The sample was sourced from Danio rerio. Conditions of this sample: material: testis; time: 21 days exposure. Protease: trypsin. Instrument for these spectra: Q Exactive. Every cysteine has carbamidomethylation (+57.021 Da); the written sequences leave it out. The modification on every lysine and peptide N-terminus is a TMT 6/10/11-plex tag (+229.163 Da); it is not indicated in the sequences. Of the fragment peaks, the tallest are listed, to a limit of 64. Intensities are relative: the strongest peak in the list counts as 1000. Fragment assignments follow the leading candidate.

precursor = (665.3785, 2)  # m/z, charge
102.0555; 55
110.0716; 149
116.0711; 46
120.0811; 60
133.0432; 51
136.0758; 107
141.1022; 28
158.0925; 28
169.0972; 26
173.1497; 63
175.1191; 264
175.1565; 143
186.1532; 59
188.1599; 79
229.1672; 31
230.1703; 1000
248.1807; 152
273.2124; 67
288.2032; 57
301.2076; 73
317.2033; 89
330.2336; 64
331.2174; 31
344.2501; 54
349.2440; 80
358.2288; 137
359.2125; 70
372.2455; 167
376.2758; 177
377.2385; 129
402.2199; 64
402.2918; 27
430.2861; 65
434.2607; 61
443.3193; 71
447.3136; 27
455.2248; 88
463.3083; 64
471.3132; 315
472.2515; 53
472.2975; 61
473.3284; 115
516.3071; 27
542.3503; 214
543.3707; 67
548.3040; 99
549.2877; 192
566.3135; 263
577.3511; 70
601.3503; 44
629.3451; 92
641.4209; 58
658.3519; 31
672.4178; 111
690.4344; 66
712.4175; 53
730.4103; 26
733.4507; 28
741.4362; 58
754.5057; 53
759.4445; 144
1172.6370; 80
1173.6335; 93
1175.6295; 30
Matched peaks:
175.1191  y1 +R
472.2515  y4 +PAE
658.3519  y6 +SV
317.2033  b1 +S
430.2861  b2 +I
543.3707  b3 +L
672.4178  b4 +E
759.4445  b5 +S
158.0925  y1-NH3
455.2248  y4-NH3
741.4362  b5-H2O
402.2918  a2
102.0555  immonium E
230.1703  tag ion
What it could be:
  SILESVPAER - 0.99
Mods: only the fixed ones; Precursor error: -5.9 ppm; Intensity explained: 32%; Cleavages seen: 7 of 9; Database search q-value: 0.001; Organism: Danio rerio; Precursor neutral mass: 1328.742 Da